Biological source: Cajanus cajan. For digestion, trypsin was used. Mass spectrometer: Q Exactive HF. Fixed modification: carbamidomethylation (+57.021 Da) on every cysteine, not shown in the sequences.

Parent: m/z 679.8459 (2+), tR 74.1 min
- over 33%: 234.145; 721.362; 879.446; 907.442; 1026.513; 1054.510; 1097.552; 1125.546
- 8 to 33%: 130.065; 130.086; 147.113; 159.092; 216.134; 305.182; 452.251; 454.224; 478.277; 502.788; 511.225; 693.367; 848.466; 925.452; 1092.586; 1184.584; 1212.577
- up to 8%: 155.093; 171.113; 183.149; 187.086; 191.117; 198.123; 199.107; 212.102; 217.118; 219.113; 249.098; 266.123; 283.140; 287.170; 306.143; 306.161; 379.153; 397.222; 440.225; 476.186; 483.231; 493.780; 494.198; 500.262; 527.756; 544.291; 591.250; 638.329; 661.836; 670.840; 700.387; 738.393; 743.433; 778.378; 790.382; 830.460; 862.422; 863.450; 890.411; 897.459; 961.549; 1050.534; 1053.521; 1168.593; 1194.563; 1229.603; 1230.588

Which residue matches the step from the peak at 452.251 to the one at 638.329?
The peaks are 186.078 apart, matching tryptophan (W) with residue mass 186.079.

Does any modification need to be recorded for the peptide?
Yes, specifically cyclisation to pyroglutamate on the N-terminus.

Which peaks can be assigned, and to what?
y1 +K 147.113
y2 +S 234.145
y3 +A 305.182
y4 +F 452.251
y5 +W 638.329
y7 +PL 848.466
y8(2+) +R 502.788
b5 511.225
b7 +PL 721.362
b8 +W 907.442
b8(2+) 454.224
b9 +F 1054.510
b9(2+) 527.756
b10 +A 1125.546
b11 +S 1212.577
y1-NH3 130.086
y2-H2O 216.134
y2-NH3 217.118
y3-H2O 287.170
y7-H2O 830.460
y8-H2O(2+) 493.780
b5-NH3 494.198
b6-NH3 591.250
b8-NH3 890.411
b11-H2O 1194.563
a3 212.102
a5 483.231
a7 693.367
a8 879.446
a9 1026.513
a10 1097.552
a11 1184.584
prec-H2O(2+) 670.840
internal FA-CO 191.117
internal FA 219.113
internal FAS 306.143
internal PLW 397.222
internal ADRP 440.225
internal PLWF 544.291
Imm-W 159.092

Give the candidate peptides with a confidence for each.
{"(-17.03)-QGADRPLWFASK": "almost certain"}

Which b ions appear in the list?
b5, b7, b8, b9, b10 and b11.